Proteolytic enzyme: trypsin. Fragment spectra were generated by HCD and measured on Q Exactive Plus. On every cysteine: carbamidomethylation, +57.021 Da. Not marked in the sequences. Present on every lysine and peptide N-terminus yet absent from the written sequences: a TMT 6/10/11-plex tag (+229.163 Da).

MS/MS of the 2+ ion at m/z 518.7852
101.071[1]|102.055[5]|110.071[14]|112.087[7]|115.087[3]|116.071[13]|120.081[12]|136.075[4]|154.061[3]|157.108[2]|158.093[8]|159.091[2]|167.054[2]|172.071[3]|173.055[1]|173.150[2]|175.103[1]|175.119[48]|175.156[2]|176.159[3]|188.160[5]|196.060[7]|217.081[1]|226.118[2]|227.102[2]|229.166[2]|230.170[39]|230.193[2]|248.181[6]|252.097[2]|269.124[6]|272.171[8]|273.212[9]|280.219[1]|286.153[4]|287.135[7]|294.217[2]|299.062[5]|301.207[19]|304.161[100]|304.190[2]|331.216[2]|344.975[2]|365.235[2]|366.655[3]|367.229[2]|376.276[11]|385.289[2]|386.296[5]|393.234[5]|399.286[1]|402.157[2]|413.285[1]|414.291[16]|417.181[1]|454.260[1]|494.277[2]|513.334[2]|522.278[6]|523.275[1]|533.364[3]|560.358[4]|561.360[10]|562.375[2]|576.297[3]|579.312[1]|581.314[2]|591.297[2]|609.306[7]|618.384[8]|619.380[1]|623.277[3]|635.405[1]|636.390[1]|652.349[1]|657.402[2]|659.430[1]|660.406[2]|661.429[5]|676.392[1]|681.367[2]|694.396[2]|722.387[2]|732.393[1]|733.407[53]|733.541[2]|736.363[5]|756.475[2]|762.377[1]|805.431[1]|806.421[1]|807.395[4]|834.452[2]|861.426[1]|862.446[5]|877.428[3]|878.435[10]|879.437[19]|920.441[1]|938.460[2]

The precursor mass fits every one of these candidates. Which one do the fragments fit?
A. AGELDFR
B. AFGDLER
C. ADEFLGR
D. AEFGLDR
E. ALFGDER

The answer is E.

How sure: 0.95
Assignments: 175.119 y1 +R, 304.161 y2 +E, 623.277 y5 +FGD, 736.363 y6 +L, 301.207 b1 +A, 414.291 b2 +L, 561.360 b3 +F, 618.384 b4 +G, 733.407 b5 +D, 862.446 b6 +E, 157.108 y1-H2O, 158.093 y1-NH3, 286.153 y2-H2O, 287.135 y2-NH3, 273.212 a1, 386.296 a2, 533.364 a3, 834.452 a6, 173.055 internal-GD, 102.055 E immonium, 112.087 R-NH3 immonium, 120.081 F immonium, 230.170 whole tag